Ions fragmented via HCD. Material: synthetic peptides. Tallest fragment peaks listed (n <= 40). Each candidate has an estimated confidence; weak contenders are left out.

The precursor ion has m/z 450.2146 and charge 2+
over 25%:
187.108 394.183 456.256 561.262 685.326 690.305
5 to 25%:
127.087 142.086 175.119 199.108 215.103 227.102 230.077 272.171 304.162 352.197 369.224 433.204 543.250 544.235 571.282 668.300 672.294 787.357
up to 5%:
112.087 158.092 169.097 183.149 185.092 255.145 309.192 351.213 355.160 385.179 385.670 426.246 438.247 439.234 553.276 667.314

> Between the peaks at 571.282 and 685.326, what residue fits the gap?
Observed difference: 114.044. Matching residue: asparagine (N). Residue mass: 114.043.

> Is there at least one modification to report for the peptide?
Negative.

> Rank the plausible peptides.
DVNDSPPR
Assignment confidence: 99%

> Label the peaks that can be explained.
175.119 -> y1; 272.171 -> y2; 369.224 -> y3; 456.256 -> y4; 571.282 -> y5; 685.326 -> y6; 215.103 -> b2; 158.092 -> y1-NH3; 255.145 -> y2-NH3; 351.213 -> y3-H2O; 352.197 -> y3-NH3; 438.247 -> y4-H2O; 439.234 -> y4-NH3; 553.276 -> y5-H2O; 667.314 -> y6-H2O; 668.300 -> y6-NH3; 187.108 -> a2; 185.092 -> int. SP; 230.077 -> int. ND; 112.087 -> imm. R-NH3

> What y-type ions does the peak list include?
y1, y2, y3, y4, y5 and y6.